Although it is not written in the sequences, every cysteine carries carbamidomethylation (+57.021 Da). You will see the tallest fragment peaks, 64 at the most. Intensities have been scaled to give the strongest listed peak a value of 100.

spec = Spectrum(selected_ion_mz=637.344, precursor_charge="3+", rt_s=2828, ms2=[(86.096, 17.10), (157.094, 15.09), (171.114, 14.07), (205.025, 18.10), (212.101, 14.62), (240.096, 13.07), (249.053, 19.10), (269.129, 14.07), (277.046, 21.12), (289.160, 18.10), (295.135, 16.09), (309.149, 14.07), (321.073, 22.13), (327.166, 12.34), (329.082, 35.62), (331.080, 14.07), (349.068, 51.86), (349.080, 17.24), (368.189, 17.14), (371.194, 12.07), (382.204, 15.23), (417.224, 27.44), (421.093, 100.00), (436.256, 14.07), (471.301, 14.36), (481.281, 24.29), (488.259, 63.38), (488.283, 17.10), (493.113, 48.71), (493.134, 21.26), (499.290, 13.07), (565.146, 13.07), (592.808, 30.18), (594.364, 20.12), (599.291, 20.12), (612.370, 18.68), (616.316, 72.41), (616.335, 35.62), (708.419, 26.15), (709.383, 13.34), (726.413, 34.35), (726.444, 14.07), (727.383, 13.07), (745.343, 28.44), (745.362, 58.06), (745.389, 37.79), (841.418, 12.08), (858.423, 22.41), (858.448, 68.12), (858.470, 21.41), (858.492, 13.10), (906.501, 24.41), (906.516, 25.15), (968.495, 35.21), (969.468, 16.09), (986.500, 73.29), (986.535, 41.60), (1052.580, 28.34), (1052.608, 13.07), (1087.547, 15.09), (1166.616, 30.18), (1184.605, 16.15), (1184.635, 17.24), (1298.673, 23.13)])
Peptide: VGAGTILNPTQLEQAQNR, 99%
Elemental formula: C80H136N26O28
Theoretical neutral mass: 1909.0017 Da
Intensity explained: 47%
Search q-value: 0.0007
Observed mass: 1909.010 Da
Annotated peaks: {"y2": 289.160, "y3": 417.224, "y4": 488.259, "y5": 616.316, "y6": 745.362, "y7": 858.448, "y8": 986.500, "y9": 1087.547, "y10": 1184.605, "y10++": 592.808, "b2": 157.094, "b6": 499.290, "b7": 612.370, "b8": 726.413, "b11": 1052.580, "y5-NH3": 599.291, "y7-NH3": 841.418, "y8-H2O": 968.495, "y8-NH3": 969.468, "b5-H2O": 368.189, "b6-H2O": 481.281, "b7-H2O": 594.364, "b8-NH3": 709.383, "b10-H2O": 906.501, "int. NP": 212.101, "int. PTQ": 327.166, "int. QLE": 371.194, "imm. L/I": 86.096}

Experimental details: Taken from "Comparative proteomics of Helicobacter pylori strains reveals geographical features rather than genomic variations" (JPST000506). Sample details: organism: Helicobacter pylori. The enzyme used for digestion was trypsin.